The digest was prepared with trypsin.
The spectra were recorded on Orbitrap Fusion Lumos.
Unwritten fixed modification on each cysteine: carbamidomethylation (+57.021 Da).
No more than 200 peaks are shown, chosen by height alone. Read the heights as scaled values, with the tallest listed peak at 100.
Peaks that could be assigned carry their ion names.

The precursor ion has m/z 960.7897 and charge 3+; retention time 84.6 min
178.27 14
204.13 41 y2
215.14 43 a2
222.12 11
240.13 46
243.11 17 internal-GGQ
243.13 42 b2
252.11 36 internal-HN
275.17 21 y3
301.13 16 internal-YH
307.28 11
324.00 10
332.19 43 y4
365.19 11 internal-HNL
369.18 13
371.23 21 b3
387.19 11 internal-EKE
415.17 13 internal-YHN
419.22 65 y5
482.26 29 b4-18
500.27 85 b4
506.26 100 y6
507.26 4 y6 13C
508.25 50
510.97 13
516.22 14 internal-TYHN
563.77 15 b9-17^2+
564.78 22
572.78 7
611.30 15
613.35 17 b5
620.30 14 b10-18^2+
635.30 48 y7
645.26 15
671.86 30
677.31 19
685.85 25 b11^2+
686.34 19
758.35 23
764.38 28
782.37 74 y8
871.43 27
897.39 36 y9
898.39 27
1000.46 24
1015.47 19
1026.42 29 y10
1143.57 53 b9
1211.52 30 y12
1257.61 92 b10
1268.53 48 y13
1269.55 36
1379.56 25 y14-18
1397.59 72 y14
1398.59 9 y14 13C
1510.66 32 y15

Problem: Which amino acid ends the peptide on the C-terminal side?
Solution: It is lysine (K).

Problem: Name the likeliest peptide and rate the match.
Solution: LEKEIETYHNLLEGGQEDFESSGAGK
Confidence in the match: very high, 99%

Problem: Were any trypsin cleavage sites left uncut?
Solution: Yes: after K3 (1 in all).

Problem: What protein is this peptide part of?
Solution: Keratin, type I cytoskeletal 9 (KRT9, P35527, Homo sapiens), residues 447 to 472.